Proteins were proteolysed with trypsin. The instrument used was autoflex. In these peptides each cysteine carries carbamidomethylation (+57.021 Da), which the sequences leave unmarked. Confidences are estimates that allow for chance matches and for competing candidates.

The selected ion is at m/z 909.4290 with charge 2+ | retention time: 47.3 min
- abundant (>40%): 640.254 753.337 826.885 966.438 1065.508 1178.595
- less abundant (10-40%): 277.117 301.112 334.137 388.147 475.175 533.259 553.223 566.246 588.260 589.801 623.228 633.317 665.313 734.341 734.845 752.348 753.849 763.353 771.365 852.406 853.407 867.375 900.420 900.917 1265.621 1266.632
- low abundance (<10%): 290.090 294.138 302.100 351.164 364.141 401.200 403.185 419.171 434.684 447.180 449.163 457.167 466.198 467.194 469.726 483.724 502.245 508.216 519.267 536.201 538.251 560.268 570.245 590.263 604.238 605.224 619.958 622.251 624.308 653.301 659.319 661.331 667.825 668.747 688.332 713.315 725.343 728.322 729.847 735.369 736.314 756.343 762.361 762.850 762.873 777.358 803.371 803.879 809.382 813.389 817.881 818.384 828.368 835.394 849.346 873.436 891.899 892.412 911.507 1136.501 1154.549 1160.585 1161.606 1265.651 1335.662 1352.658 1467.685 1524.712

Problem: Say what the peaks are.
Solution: 351.16 is y3, 466.20 is y4, 553.22 is y5, 640.25 is y6, 753.34 is y7, 852.41 is y8, 419.17 is b4, 566.25 is b5, 665.31 is b6, 752.35 is b7, 867.38 is b8, 966.44 is b9, 483.72 is b9^2, 1065.51 is b10, 533.26 is b10^2, 1178.60 is b11, 589.80 is b11^2, 1265.62 is b12, 633.32 is b12^2, 1352.66 is b13, 1467.69 is b14, 734.34 is b14^2, 1524.71 is b15, 762.85 is b15^2, 826.89 is b16^2, 277.12 is y2-NH3, 334.14 is y3-NH3, 449.16 is y4-NH3, 536.20 is y5-NH3, 622.25 is y6-H2O, 623.23 is y6-NH3, 736.31 is y7-NH3, 835.39 is y8-NH3, 1136.50 is y11-NH3, 803.37 is y15-H2O^2, 803.88 is y15-NH3^2, 1160.59 is b11-H2O, 624.31 is b12-H2O^2, 667.83 is b13-H2O^2, 725.34 is b14-H2O^2, 753.85 is b15-H2O^2, 817.88 is b16-H2O^2, 818.38 is b16-NH3^2, 538.25 is a5, 900.42 is prec-H2O^2, 900.92 is prec-NH3^2, 301.11 is internal-DGQ, 388.15 is internal-SDGQ, 401.20 is internal-VSDV, 403.19 is internal-ISSD, 734.85 is b14^2 13C, 853.41 is y8 13C, 1266.63 is b12 13C

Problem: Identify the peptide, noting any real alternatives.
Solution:
1. GHSHFVSDVVISSDGQF, probability 0.99